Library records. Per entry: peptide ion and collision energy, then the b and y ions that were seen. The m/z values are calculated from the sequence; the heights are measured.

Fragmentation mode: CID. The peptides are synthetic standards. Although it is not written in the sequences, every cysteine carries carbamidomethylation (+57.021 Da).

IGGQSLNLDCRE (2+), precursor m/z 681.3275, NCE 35
228.134 , 124 <b(3)>
304.162 , 768 <y(2)>
356.193 , 1251 <b(4)>
403.677 , 5 <y(6)++>
443.225 , 842 <b(5)>
460.219 , 57 <y(7)++>
464.192 , 6855 <y(3)>
503.735 , 172 <y(8)++>
556.309 , 1456 <b(6)>
567.764 , 320 <y(9)++>
579.219 , 8535 <y(4)>
596.275 , 1237 <y(10)++>
607.801 , 3125 <b(11)++>
624.786 , 1653 <y(11)++>
670.352 , 911 <b(7)>
692.303 , 3652 <y(5)>
783.436 , 1340 <b(8)>
806.346 , 10000 <y(6)>
898.463 , 2822 <b(9)>
919.430 , 3406 <y(7)>
1006.462 , 5718 <y(8)>
1058.494 , 263 <b(10)>
1134.521 , 142 <y(9)>
1191.542 , 292 <y(10)>
1214.595 , 27 <b(11)>
1248.564 , 532 <y(11)>

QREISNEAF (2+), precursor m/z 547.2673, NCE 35
166.086 , 825 <y(1)>
237.123 , 917 <y(2)>
264.150 , 9 <b(4)++>
285.167 , 178 <b(2)>
364.688 , 120 <b(6)++>
366.166 , 211 <y(3)>
414.210 , 193 <b(3)>
429.209 , 1373 <b(7)++>
464.728 , 10000 <b(8)++>
480.209 , 241 <y(4)>
483.238 , 59 <y(8)++>
527.294 , 1390 <b(4)>
567.241 , 599 <y(5)>
614.326 , 492 <b(5)>
680.325 , 166 <y(6)>
728.369 , 475 <b(6)>
809.368 , 162 <y(7)>
857.411 , 2002 <b(7)>
928.448 , 2334 <b(8)>
965.469 , 21 <y(8)>

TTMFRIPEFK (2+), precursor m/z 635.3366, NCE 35
203.103 , 140 <b(2)>
294.181 , 3940 <y(2)>
317.184 , 24 <y(5)++>
319.160 , 33 <b(5)++>
334.143 , 55 <b(3)>
395.235 , 20 <y(6)++>
423.224 , 152 <y(3)>
424.228 , 75 <b(7)++>
468.769 , 168 <y(7)++>
481.212 , 67 <b(4)>
488.750 , 114 <b(8)++>
520.277 , 2191 <y(4)>
534.289 , 1699 <y(8)++>
562.284 , 246 <b(9)++>
584.813 , 793 <y(9)++>
637.313 , 234 <b(5)>
750.397 , 2834 <b(6)>
789.462 , 483 <y(6)>
847.449 , 192 <b(7)>
936.530 , 1055 <y(7)>
976.492 , 10000 <b(8)>
1067.571 , 1094 <y(8)>
1123.560 , 1877 <b(9)>
1168.618 , 47 <y(9)>

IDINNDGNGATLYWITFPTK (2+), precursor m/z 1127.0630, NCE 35
342.202 , 73 <b(3)>
345.213 , 3083 <y(3)>
456.245 , 260 <b(4)>
492.282 , 2407 <y(4)>
570.288 , 368 <b(5)>
593.329 , 4971 <y(5)>
635.348 , 15 <y(10)++>
685.315 , 1181 <b(6)>
699.377 , 26 <y(12)++>
706.413 , 4949 <y(6)>
742.337 , 213 <b(7)>
756.398 , 130 <y(13)++>
842.422 , 46 <y(15)++>
856.380 , 995 <b(8)>
892.493 , 10000 <y(7)>
899.444 , 181 <y(16)++>
913.401 , 438 <b(9)>
984.438 , 1160 <b(10)>
1013.007 , 1078 <y(18)++>
1055.556 , 8765 <y(8)>
1085.486 , 707 <b(11)>
1168.640 , 4004 <y(9)>
1198.570 , 1355 <b(12)>
1269.688 , 8081 <y(10)>
1340.725 , 1984 <y(11)>
1361.633 , 2064 <b(13)>
1397.746 , 5796 <y(12)>
1511.789 , 1338 <y(13)>
1547.713 , 1560 <b(14)>
1568.811 , 4153 <y(14)>
1660.797 , 1991 <b(15)>
1683.838 , 1873 <y(15)>
1761.844 , 1169 <b(16)>
1797.881 , 1249 <y(16)>
1908.913 , 2844 <b(17)>
1911.924 , 280 <y(17)>

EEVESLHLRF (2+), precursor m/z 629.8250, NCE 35
259.092 , 1400 <b(2)>
322.187 , 3276 <y(2)>
343.211 , 91 <y(5)++>
358.161 , 616 <b(3)>
386.727 , 1279 <y(6)++>
435.271 , 4475 <y(3)>
451.248 , 1144 <y(7)++>
469.235 , 776 <b(8)++>
487.203 , 467 <b(4)>
500.782 , 6860 <y(8)++>
547.285 , 10000 <b(9)++>
565.304 , 988 <y(9)++>
572.330 , 8203 <y(4)>
574.235 , 458 <b(5)>
685.414 , 2245 <y(5)>
687.320 , 594 <b(6)>
772.446 , 5337 <y(6)>
824.378 , 1923 <b(7)>
901.489 , 4822 <y(7)>
937.463 , 1619 <b(8)>
1000.557 , 2159 <y(8)>
1093.564 , 203 <b(9)>
1129.600 , 38 <y(9)>

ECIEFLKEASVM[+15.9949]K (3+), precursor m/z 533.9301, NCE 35
197.112 , 66 <y(3)++>
240.628 , 188 <y(4)++>
276.147 , 306 <y(5)++>
290.081 , 164 <b(2)>
294.148 , 829 <y(2)>
340.668 , 95 <y(6)++>
393.217 , 602 <y(3)>
403.165 , 445 <b(3)>
404.715 , 2717 <y(7)++>
460.731 , 436 <b(7)++>
461.257 , 3022 <y(8)++>
480.249 , 3552 <y(4)>
525.252 , 1949 <b(8)++>
534.792 , 13 <y(9)++>
551.286 , 2720 <y(5)>
560.771 , 38 <b(9)++>
599.313 , 10000 <y(10)++>
653.821 , 105 <b(11)++>
655.855 , 5649 <y(11)++>
679.276 , 344 <b(5)>
680.328 , 1957 <y(6)>
727.339 , 202 <b(12)++>
792.360 , 124 <b(6)>
808.423 , 280 <y(7)>
920.455 , 238 <b(7)>
921.507 , 89 <y(8)>
1049.497 , 6 <b(8)>
1207.566 , 13 <b(10)>

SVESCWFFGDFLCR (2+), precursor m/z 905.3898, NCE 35
316.150 , 182 <b(3)>
335.150 , 1472 <y(2)>
403.182 , 293 <b(4)>
448.234 , 1432 <y(3)>
531.247 , 18 <y(8)++>
563.213 , 633 <b(5)>
595.302 , 3037 <y(4)>
624.287 , 103 <y(9)++>
704.302 , 465 <y(10)++>
710.329 , 2382 <y(5)>
747.818 , 1029 <y(11)++>
749.292 , 1294 <b(6)>
767.350 , 10000 <y(6)>
812.340 , 1982 <y(12)++>
861.874 , 325 <y(13)++>
896.361 , 2354 <b(7)>
914.419 , 8359 <y(7)>
1043.429 , 1936 <b(8)>
1061.487 , 7271 <y(8)>
1100.451 , 629 <b(9)>
1215.478 , 1849 <b(10)>
1247.567 , 4451 <y(9)>
1362.546 , 986 <b(11)>
1407.597 , 1393 <y(10)>
1475.630 , 995 <b(12)>
1494.629 , 1615 <y(11)>
1623.672 , 315 <y(12)>
1635.661 , 566 <b(13)>

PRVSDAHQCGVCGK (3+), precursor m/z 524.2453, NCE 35
177.118 , 4 <b(3)++>
204.134 , 313 <y(2)>
232.120 , 11 <y(4)++>
254.161 , 124 <b(2)>
278.148 , 24 <b(5)++>
353.230 , 20 <b(3)>
364.165 , 684 <y(3)>
382.196 , 1277 <b(7)++>
404.676 , 588 <y(7)++>
440.262 , 70 <b(4)>
446.225 , 1748 <b(8)++>
463.233 , 225 <y(4)>
473.205 , 907 <y(8)++>
508.724 , 10000 <y(9)++>
520.255 , 221 <y(5)>
554.751 , 325 <b(10)++>
555.289 , 8579 <b(5)>
566.237 , 103 <y(10)++>
604.285 , 755 <b(11)++>
609.753 , 84 <y(11)++>
626.326 , 1091 <b(6)>
659.287 , 312 <y(12)++>
680.285 , 1509 <y(6)>
684.301 , 605 <b(12)++>
712.812 , 695 <b(13)++>
737.338 , 64 <y(13)++>
763.385 , 1255 <b(7)>
808.344 , 1396 <y(7)>
891.443 , 76 <b(8)>
945.403 , 12 <y(8)>
1016.440 , 4 <y(9)>
1108.495 , 5 <b(10)>
1131.467 , 7 <y(10)>
1207.564 , 10 <b(11)>
1218.499 , 8 <y(11)>
1317.567 , 7 <y(12)>

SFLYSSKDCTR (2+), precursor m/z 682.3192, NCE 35
235.108 , 2529 <b(2)>
276.167 , 291 <y(2)>
340.163 , 25 <y(5)++>
348.192 , 2920 <b(3)>
383.679 , 207 <y(6)++>
407.211 , 49 <b(7)++>
427.195 , 763 <y(7)++>
436.197 , 4021 <y(3)>
508.727 , 4595 <y(8)++>
511.255 , 505 <b(4)>
551.224 , 3958 <y(4)>
565.269 , 7300 <y(9)++>
595.263 , 25 <b(10)++>
598.287 , 378 <b(5)>
638.803 , 793 <y(10)++>
679.319 , 9 <y(5)>
685.319 , 22 <b(6)>
766.351 , 4424 <y(6)>
813.414 , 327 <b(7)>
853.383 , 10000 <y(7)>
928.441 , 2269 <b(8)>
1016.447 , 6255 <y(8)>
1088.472 , 148 <b(9)>
1129.531 , 1478 <y(9)>
1189.519 , 200 <b(10)>
1276.599 , 11 <y(10)>

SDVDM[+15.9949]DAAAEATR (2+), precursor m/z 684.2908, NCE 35
203.066 , 173 <b(2)>
276.167 , 1885 <y(2)>
302.135 , 627 <b(3)>
345.182 , 56 <y(7)++>
347.204 , 5127 <y(3)>
417.162 , 1137 <b(4)>
476.214 , 7388 <y(9)++>
476.246 , 7388 <y(4)>
533.727 , 1245 <y(10)++>
547.283 , 10000 <y(5)>
564.197 , 2098 <b(5)>
583.261 , 5679 <y(11)++>
618.321 , 7749 <y(6)>
640.775 , 410 <y(12)++>
689.358 , 1237 <y(7)>
750.261 , 3564 <b(7)>
804.385 , 5596 <y(8)>
821.298 , 5151 <b(8)>
892.335 , 3340 <b(9)>
951.420 , 2927 <y(9)>
1021.378 , 4370 <b(10)>
1066.447 , 6851 <y(10)>
1092.415 , 1837 <b(11)>
1165.515 , 263 <y(11)>
1193.463 , 1102 <b(12)>